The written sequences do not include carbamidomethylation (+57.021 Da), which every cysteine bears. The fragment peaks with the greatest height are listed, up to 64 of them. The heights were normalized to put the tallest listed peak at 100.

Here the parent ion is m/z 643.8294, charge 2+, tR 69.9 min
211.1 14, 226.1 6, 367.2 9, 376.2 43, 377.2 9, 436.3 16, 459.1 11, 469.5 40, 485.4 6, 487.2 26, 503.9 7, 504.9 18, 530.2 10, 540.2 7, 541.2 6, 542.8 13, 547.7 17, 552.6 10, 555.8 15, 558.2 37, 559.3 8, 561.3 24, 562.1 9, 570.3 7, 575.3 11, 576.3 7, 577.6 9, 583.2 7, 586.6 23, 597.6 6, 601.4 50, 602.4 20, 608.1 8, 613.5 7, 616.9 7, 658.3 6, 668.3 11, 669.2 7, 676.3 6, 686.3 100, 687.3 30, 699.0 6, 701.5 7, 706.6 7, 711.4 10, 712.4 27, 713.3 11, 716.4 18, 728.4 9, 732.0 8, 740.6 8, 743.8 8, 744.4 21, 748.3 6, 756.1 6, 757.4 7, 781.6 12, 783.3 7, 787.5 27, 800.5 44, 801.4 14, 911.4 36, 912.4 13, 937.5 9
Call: DSFHAQPKPLF (99%)
PTMs: none; Formula: C61H87N15O16; Monoisotopic mass: 1285.6455 Da; Matched intensity: 66%; Bond coverage: 10 of 10; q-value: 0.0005; Source protein: Probable mitochondrial import receptor subunit tom70 (tom70, O14217); Observed mass: 1285.644 Da
Peak labels:
211.1 14 ?, 226.1 6 ?, 367.2 9 ?, 376.2 43 y3, 377.2 9 y3+i, 436.3 16 ?, 459.1 11 a4, 469.5 40 y8^2, 485.4 6 ?, 487.2 26 b4, 503.9 7 ?, 504.9 18 b9^2, 530.2 10 a5, 540.2 7 b5-18, 541.2 6 ?, 542.8 13 y9^2, 547.7 17 ?, 552.6 10 ?, 555.8 15 ?, 558.2 37 b5, 559.3 8 b5+i, 561.3 24 b10^2, 562.1 9 ?, 570.3 7 ?, 575.3 11 ?, 576.3 7 ?, 577.6 9 ?, 583.2 7 ?, 586.6 23 y10^2, 597.6 6 ?, 601.4 50 y5, 602.4 20 y5+i, 608.1 8 ?, 613.5 7 ?, 616.9 7 ?, 658.3 6 a6, 668.3 11 b6-18, 669.2 7 ?, 676.3 6 ?, 686.3 100 b6, 687.3 30 b6+i, 699.0 6 ?, 701.5 7 ?, 706.6 7 ?, 711.4 10 y6-18, 712.4 27 y6-17, 713.3 11 y6-17+i, 716.4 18 ?, 728.4 9 ?, 732.0 8 ?, 740.6 8 ?, 743.8 8 ?, 744.4 21 ?, 748.3 6 ?, 756.1 6 ?, 757.4 7 ?, 781.6 12 ?, 783.3 7 b7, 787.5 27 ?, 800.5 44 y7, 801.4 14 y7+i, 911.4 36 b8, 912.4 13 b8+i, 937.5 9 y8

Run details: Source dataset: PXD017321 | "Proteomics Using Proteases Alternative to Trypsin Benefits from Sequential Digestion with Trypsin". The sample analysed here came from Schizosaccharomyces pombe OY26. Conditions of this sample: strain: oy26; material: whole cell lysate; extract: in-gel digest with AspN. The protease used was Asp-N. The spectra come from LTQ Orbitrap Elite, and fragmentation was by CID. Fragment m/z values are accurate only to about 0.5.